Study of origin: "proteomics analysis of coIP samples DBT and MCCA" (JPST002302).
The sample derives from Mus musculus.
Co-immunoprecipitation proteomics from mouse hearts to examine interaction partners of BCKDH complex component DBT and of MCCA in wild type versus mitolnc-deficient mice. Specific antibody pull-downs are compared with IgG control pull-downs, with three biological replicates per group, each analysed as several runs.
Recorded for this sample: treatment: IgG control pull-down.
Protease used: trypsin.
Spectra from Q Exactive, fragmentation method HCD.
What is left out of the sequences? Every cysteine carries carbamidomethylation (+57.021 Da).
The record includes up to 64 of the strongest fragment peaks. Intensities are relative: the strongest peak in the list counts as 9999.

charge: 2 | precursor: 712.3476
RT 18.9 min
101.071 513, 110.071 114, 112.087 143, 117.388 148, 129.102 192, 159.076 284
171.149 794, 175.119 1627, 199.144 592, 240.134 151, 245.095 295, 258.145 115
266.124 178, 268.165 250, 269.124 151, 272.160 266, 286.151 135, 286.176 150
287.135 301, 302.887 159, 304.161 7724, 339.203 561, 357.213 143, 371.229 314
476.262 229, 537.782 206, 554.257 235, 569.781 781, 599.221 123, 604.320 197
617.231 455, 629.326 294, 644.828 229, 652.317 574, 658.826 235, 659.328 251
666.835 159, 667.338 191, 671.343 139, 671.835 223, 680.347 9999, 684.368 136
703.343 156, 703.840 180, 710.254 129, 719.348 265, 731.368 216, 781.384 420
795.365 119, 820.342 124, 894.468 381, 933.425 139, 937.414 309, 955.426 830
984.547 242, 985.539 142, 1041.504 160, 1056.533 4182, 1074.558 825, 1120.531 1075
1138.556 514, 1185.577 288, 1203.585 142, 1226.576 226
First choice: no peptide assigned
Precursor neutral mass: 1422.681 Da